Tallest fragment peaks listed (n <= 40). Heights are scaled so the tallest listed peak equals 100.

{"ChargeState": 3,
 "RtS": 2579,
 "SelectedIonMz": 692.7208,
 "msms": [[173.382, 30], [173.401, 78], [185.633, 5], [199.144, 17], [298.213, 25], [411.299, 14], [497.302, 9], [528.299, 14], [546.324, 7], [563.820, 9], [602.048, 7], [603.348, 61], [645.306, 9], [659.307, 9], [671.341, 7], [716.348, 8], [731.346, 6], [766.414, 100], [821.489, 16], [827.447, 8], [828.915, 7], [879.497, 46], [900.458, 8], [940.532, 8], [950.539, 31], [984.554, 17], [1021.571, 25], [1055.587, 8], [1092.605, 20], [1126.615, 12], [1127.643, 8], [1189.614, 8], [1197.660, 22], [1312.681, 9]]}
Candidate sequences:
1. VVVLGAGPAGYAAALYGASAGLK: 0.99
Calculated monoisotopic mass: 2075.1415 Da; Matched intensity: 64%; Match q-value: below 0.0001; Precursor neutral mass: 2075.141 Da; Peptide ends: one end was not made by the enzyme; Residues the ladder does not order: G5-A9, A18-K23
Peak assignments: 199.144 [b2]; 298.213 [b3]; 411.299 [b4]; 546.324 [y6]; 603.348 [y7]; 766.414 [y8]; 821.489 [b10]; 879.497 [y9]; 950.539 [y10]; 984.554 [b11]; 1021.571 [y11]; 1055.587 [b12]; 1092.605 [y12]; 1126.615 [b13]; 1197.660 [b14]; 1312.681 [y14]

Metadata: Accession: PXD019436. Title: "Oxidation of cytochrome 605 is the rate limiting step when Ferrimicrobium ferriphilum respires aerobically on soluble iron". Organism of origin: Ferrimicrobium acidiphilum DSM 19497. Sample conditions: run type: fraction series; strain: DSM 19497; material: cells; fraction: basic reverse phase fraction 06. Digestion: trypsin. Tandem mass spectra were obtained on Orbitrap Fusion by means of HCD fragmentation.